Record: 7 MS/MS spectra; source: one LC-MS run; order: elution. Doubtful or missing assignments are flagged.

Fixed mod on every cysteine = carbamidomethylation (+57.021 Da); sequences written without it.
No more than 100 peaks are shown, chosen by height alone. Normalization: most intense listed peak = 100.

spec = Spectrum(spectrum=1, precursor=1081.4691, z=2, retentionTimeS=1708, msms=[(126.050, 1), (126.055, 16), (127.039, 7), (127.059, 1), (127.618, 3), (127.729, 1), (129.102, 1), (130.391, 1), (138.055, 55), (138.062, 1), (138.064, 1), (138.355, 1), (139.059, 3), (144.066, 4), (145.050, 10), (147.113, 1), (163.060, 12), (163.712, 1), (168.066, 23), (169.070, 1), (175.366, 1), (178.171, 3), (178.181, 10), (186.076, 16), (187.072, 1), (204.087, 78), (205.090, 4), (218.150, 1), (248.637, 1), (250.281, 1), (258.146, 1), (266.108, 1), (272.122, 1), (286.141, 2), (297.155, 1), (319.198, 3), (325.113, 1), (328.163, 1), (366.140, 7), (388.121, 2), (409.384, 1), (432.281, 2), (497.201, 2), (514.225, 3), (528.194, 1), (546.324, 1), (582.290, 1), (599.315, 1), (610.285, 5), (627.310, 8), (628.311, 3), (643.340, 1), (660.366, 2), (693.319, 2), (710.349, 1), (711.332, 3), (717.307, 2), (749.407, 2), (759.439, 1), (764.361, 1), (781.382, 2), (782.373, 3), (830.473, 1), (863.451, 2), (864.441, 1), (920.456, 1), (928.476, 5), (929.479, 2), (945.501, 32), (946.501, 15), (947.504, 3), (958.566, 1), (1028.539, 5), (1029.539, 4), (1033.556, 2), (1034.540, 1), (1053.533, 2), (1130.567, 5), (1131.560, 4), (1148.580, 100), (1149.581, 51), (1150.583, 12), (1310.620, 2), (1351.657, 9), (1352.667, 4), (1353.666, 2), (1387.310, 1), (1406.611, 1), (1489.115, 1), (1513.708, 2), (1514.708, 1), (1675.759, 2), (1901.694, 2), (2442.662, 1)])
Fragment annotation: y(3) = 319.198 | y(4) = 432.281 | y(5) = 546.324 | y(6) = 660.366 | y(7) = 759.439 | y(8) = 830.473 | b(2) = 187.072 | b(3) = 286.141 | b(5) = 514.225 | b(6) = 627.310 | y(1)-H2O = 129.102 | y(6)-NH3 = 643.340 | b(5)-NH3 = 497.201 | b(6)-NH3 = 610.285 | b(7)-H2O = 710.349 | b(7)-NH3 = 711.332 | b(8)-H2O = 781.382 | b(8)-NH3 = 782.373 | a(6) = 599.315 | HexNAc fragment oxonium = 138.055 | HexNAc fragment oxonium = 144.066 | HexNAc-2H2O oxonium = 168.066 | HexNAc-H2O oxonium = 186.076 | HexNAc oxonium = 204.087 | HexHexNAc oxonium = 366.140 | Hex2HexNAc oxonium = 528.194 | Y0 = 945.501 | Y1 = 1148.580 | Y2 = 1351.657 | Y3 = 1513.708 | Y4 = 1675.759 | internal VNN = 328.163 | HexNAc-2H2O oxonium 13C = 169.070 | HexNAc oxonium 13C = 205.090 | b(6) 13C = 628.311 | Y0 13C = 946.501 | Y0 13C2 = 947.504 | Y1 13C = 1149.581 | Y1 13C2 = 1150.583 | Y2 13C = 1352.667 | Y2 13C2 = 1353.666 | Y3 13C = 1514.708
First choice: DAVNN(HexNAc2Hex5)ITAK
Confidence: 90%
Molecular formula: C85H144N14O50
Precursor error: +3.7 ppm
Bonds covered: 6 of 8
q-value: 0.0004

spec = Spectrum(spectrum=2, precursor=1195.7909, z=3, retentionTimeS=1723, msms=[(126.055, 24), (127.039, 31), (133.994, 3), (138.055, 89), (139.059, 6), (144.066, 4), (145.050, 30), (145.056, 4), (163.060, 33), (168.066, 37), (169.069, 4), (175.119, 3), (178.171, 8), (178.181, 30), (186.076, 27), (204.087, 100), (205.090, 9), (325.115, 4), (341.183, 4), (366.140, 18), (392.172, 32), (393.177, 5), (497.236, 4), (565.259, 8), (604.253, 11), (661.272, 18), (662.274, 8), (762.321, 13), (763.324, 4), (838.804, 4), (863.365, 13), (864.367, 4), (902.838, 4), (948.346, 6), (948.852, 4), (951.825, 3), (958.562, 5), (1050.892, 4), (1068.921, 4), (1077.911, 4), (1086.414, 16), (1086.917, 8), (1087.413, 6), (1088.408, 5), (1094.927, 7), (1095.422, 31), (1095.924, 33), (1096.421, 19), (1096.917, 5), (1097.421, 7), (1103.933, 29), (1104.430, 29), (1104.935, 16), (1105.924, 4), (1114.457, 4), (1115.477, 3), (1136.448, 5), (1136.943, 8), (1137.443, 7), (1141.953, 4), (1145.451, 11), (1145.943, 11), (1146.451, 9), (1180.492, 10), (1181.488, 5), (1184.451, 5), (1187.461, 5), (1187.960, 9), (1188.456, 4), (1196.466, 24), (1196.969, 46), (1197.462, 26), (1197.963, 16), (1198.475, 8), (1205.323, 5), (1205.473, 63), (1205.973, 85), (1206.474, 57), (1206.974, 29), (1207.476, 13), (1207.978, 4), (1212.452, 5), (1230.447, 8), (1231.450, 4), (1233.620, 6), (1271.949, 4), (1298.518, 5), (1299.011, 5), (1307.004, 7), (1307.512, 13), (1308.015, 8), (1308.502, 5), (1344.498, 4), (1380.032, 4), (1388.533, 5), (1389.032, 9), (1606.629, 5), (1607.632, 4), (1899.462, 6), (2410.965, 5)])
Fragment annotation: y(1) = 175.119 | y(3) = 392.172 | y(5) = 604.253 | y(6) = 661.272 | y(7) = 762.321 | y(8) = 863.365 | y(10) = 1114.457 | b(10) = 1230.447 | b(11) = 1344.498 | b(5)-H2O = 497.236 | b(10)-H2O = 1212.452 | HexNAc fragment oxonium = 138.055 | HexNAc fragment oxonium = 144.066 | HexNAc-2H2O oxonium = 168.066 | HexNAc-H2O oxonium = 186.076 | HexNAc oxonium = 204.087 | HexHexNAc oxonium = 366.140 | Y0 2+ = 1103.933 | Y1 2+ = 1205.473 | Y2 2+ = 1307.004 | HexNAc fragment oxonium 13C = 139.059 | HexNAc-2H2O oxonium 13C = 169.069 | HexNAc oxonium 13C = 205.090 | y(3) 13C = 393.177 | y(6) 13C = 662.274 | y(7) 13C = 763.324 | y(8) 13C = 864.367 | Y0 2+ 13C = 1104.430 | Y0 2+ 13C2 = 1104.935 | Y1 2+ 13C = 1205.973 | Y1 2+ 13C2 = 1206.474 | Y1 2+ 13C3 = 1206.974 | b(10) 13C = 1231.450 | Y2 2+ 13C = 1307.512 | Y2 2+ 13C2 = 1308.015
First choice: EGSLQCECEHNTTGPDCGR carrying about 1379 Da of N-glycan of unsettled composition
Confidence: 90%

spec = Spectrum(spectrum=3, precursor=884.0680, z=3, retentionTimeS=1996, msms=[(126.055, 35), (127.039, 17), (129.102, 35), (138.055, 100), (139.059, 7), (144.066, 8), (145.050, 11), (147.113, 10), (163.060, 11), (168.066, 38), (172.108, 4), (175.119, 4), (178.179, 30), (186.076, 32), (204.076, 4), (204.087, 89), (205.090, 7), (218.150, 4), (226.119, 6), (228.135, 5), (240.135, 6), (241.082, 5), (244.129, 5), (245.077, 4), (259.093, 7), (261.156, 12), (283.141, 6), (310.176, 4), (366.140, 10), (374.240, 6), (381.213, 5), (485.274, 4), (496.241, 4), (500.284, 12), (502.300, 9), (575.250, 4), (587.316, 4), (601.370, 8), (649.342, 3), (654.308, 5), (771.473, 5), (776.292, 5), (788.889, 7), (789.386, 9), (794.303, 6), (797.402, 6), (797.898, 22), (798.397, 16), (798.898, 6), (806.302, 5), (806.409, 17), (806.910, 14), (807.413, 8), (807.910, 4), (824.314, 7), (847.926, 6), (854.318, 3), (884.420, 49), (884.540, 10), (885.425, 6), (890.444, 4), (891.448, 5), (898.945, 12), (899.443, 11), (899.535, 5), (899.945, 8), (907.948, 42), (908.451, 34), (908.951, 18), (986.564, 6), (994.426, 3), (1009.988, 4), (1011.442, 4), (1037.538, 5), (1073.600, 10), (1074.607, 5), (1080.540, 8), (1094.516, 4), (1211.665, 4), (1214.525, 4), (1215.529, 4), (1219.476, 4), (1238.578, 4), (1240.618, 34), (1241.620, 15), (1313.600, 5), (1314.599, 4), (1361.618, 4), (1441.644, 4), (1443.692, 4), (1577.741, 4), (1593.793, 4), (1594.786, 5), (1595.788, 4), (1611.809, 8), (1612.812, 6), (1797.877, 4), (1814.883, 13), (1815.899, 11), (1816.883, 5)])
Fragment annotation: y(1) = 147.113 | y(2) = 261.156 | y(3) = 374.240 | y(4) = 502.300 | y(5) = 601.370 | y(7) = 771.473 | y(9) = 899.535 | y(10) = 986.564 | y(11) = 1073.600 | b(11) = 1011.442 | b(13) = 1238.578 | y(1)-H2O = 129.102 | y(2)-NH3 = 244.129 | y(4)-NH3 = 485.274 | b(9)-NH3 = 824.314 | b(11)-NH3 = 994.426 | HexNAc fragment oxonium = 138.055 | HexNAc fragment oxonium = 144.066 | HexNAc-2H2O oxonium = 168.066 | HexNAc-H2O oxonium = 186.076 | HexNAc oxonium = 204.087 | HexHexNAc oxonium = 366.140 | Y0 2+ = 806.409 | Y1 2+ = 907.948 | Y0 = 1611.809 | Y1 = 1814.883 | internal VQ = 228.135 | HexNAc fragment oxonium 13C = 139.059 | HexNAc oxonium 13C = 205.090 | Y0 2+ 13C = 806.910 | Y0 2+ 13C2 = 807.413 | Y0 2+ 13C3 = 807.910 | Y1 2+ 13C = 908.451 | Y1 2+ 13C2 = 908.951 | y(11) 13C = 1074.607 | Y0 13C = 1612.812 | Y1 13C = 1815.899
First choice: EASNHSSGAGLVQINK carrying about 1038 Da of N-glycan of unsettled composition
Confidence: 90%

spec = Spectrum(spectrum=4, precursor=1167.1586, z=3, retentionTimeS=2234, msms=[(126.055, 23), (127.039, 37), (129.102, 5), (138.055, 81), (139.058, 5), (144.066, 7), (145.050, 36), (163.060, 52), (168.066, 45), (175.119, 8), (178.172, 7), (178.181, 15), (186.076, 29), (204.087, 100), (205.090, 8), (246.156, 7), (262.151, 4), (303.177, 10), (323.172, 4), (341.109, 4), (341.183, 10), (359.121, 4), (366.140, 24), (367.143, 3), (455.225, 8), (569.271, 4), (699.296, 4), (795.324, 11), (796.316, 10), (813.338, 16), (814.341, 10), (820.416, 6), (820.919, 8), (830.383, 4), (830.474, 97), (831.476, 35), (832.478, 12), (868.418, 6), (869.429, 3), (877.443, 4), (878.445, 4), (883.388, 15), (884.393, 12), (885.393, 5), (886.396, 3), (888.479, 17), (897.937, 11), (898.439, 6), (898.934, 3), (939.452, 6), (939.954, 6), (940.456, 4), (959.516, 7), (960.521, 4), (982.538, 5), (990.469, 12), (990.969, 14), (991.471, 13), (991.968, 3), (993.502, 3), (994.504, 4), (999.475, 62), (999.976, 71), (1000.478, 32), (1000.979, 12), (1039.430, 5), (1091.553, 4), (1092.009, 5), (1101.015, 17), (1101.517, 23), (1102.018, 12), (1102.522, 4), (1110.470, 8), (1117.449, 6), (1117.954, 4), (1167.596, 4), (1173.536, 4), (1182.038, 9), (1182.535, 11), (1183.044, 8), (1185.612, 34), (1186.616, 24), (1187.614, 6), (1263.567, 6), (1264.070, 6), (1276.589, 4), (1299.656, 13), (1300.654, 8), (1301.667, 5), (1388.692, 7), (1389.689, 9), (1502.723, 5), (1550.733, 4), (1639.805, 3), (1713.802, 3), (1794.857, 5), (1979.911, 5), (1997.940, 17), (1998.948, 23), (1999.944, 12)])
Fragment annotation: y(1) = 175.119 | y(2) = 262.151 | y(9) = 982.538 | b(3) = 359.121 | b(6) = 699.296 | b(7) = 813.338 | b(9) = 1039.430 | b(10) = 1110.470 | b(3)-H2O = 341.109 | b(7)-H2O = 795.324 | b(7)-NH3 = 796.316 | HexNAc fragment oxonium = 138.055 | HexNAc fragment oxonium = 144.066 | HexNAc-2H2O oxonium = 168.066 | HexNAc-H2O oxonium = 186.076 | HexNAc oxonium = 204.087 | HexHexNAc oxonium = 366.140 | Y0 2+ = 897.937 | Y1 2+ = 999.475 | Y2 2+ = 1101.015 | Y3 2+ = 1182.038 | Y0 = 1794.857 | Y1 = 1997.940 | internal PDK = 341.183 | internal NPDK = 455.225 | HexNAc fragment oxonium 13C = 139.058 | HexNAc oxonium 13C = 205.090 | HexHexNAc oxonium 13C = 367.143 | b(7) 13C = 814.341 | Y0 2+ 13C = 898.439 | Y0 2+ 13C2 = 898.934 | Y1 2+ 13C = 999.976 | Y1 2+ 13C2 = 1000.478 | Y1 2+ 13C3 = 1000.979 | Y2 2+ 13C = 1101.517 | Y2 2+ 13C2 = 1102.018 | Y2 2+ 13C3 = 1102.522 | Y3 2+ 13C = 1182.535 | Y3 2+ 13C2 = 1183.044 | Y1 13C = 1998.948 | Y1 13C2 = 1999.944
First choice: EDNPDKNPEAPLN(HexNAc2Hex8)VSR picked at isotope +2
Confidence: 90%
Molecular formula: C138H225N25O79
Bonds covered: 7 of 15
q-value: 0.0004

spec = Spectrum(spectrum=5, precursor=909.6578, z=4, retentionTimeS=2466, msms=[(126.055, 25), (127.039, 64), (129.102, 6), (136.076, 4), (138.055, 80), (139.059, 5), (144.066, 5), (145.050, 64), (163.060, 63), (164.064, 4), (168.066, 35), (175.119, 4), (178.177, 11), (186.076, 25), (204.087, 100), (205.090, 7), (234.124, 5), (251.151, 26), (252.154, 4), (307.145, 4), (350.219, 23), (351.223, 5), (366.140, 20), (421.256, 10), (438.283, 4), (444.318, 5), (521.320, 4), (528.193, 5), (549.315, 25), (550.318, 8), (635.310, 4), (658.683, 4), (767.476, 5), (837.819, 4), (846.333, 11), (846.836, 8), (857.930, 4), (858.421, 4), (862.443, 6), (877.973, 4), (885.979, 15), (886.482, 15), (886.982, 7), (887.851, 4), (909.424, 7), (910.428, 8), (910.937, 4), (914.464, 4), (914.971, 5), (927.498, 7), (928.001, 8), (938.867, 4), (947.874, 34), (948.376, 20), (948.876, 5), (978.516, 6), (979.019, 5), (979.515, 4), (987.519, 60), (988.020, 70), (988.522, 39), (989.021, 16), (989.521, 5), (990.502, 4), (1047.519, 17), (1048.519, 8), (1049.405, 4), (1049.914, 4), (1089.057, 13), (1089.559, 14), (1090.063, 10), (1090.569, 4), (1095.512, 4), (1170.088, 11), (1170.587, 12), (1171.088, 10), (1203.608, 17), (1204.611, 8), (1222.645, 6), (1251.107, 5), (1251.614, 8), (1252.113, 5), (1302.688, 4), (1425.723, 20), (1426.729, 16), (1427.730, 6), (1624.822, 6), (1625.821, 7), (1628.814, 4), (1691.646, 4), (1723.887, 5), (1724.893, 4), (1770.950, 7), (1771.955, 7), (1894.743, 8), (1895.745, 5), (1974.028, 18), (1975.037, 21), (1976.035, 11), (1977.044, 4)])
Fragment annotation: y(4) = 444.318 | y(7) = 767.476 | y(11) = 1222.645 | b(2) = 251.151 | b(3) = 350.219 | b(4) = 421.256 | b(5) = 549.315 | y(1)-H2O = 129.102 | a(5) = 521.320 | HexNAc fragment oxonium = 138.055 | HexNAc fragment oxonium = 144.066 | HexNAc-2H2O oxonium = 168.066 | HexNAc-H2O oxonium = 186.076 | HexNAc oxonium = 204.087 | HexHexNAc oxonium = 366.140 | Hex2HexNAc oxonium = 528.193 | Y1 3+ = 658.683 | Y0 2+ = 885.979 | Y1 2+ = 987.519 | Y2 2+ = 1089.057 | Y3 2+ = 1170.088 | Y4 2+ = 1251.107 | Y0 = 1770.950 | Y1 = 1974.028 | HexNAc fragment oxonium 13C = 139.059 | HexNAc oxonium 13C = 205.090 | b(2) 13C = 252.154 | b(3) 13C = 351.223 | b(5) 13C = 550.318 | Y0 2+ 13C = 886.482 | Y0 2+ 13C2 = 886.982 | Y1 2+ 13C = 988.020 | Y1 2+ 13C2 = 988.522 | Y1 2+ 13C3 = 989.021 | Y2 2+ 13C = 1089.559 | Y2 2+ 13C2 = 1090.063 | Y2 2+ 13C3 = 1090.569 | Y3 2+ 13C = 1170.587 | Y3 2+ 13C2 = 1171.088 | Y4 2+ 13C = 1251.614 | Y4 2+ 13C2 = 1252.113 | Y0 13C = 1771.955 | Y1 13C = 1975.037 | Y1 13C2 = 1976.035 | Y1 13C3 = 1977.044
First choice: LHVAQPENDSHVALLK carrying about 1865 Da of N-glycan of unsettled composition
Confidence: 90%

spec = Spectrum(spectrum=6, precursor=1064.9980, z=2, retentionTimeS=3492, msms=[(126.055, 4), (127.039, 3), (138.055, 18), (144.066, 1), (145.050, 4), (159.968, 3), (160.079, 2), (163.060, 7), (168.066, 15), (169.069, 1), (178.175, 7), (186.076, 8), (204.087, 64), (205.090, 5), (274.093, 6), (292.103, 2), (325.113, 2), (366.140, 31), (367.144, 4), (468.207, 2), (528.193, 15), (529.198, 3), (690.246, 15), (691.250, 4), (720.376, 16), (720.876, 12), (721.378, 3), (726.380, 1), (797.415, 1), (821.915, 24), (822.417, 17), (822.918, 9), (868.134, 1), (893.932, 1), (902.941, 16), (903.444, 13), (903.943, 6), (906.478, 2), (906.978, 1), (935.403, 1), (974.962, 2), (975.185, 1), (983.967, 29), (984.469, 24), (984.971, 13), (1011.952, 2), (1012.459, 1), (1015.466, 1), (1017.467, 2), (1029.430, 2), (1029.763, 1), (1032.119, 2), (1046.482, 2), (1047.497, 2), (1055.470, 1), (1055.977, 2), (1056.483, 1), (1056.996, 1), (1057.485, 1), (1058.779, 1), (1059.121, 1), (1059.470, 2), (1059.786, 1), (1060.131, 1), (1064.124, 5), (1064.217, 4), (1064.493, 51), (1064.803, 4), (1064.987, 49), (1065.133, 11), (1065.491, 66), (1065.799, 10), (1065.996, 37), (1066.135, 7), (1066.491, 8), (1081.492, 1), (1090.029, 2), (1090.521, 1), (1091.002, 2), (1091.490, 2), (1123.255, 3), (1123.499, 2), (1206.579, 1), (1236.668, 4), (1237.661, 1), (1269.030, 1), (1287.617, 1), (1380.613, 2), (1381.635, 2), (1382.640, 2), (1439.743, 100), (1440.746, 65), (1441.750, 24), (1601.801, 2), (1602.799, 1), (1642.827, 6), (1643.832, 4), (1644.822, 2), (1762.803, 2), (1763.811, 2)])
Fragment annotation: none
First choice: no peptide assigned

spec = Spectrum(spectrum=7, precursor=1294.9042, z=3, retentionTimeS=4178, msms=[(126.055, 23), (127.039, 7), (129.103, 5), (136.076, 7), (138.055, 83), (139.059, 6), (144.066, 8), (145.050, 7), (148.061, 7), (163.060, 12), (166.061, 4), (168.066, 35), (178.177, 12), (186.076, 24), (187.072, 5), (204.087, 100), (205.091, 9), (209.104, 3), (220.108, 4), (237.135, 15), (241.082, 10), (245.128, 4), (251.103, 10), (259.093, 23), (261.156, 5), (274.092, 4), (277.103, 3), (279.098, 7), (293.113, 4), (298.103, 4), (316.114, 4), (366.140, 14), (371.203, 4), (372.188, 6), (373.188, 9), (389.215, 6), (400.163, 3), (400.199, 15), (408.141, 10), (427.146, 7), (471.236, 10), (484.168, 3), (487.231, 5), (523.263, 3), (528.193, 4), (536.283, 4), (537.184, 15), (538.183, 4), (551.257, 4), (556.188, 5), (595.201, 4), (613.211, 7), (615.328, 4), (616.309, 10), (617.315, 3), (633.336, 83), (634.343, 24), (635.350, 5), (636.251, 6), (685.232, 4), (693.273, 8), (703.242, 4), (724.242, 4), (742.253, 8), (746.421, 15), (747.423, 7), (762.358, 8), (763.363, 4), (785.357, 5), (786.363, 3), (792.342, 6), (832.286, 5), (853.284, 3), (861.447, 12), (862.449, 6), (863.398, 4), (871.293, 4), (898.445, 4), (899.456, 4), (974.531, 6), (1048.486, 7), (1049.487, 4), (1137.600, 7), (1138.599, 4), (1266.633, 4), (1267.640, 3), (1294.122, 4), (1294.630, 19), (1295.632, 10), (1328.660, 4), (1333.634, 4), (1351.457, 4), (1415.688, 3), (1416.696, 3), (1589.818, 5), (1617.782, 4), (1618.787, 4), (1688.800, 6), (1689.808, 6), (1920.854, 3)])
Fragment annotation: none
First choice: unknown

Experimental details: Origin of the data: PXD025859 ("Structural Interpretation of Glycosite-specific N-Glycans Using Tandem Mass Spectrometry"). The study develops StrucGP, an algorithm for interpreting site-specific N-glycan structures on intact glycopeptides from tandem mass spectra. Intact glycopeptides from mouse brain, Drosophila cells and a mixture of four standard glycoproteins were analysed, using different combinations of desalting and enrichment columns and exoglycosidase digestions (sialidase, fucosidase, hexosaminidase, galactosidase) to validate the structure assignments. Proteins reduced (DTT), alkylated (iodoacetamide), trypsin digested twice, desalted on C18/HLB; intact glycopeptides enriched by Oasis MAX and/or ZIC-HILIC in different orders; some treated with exoglycosidases; LC-MS/MS on Orbitrap Fusion Lumos with stepped collision energy. Sample details: organism: Mus musculus; material: brain; treatment: hexosaminidase. Digest: trypsin. Mass spectrometer Orbitrap Fusion Lumos, fragmentation HCD.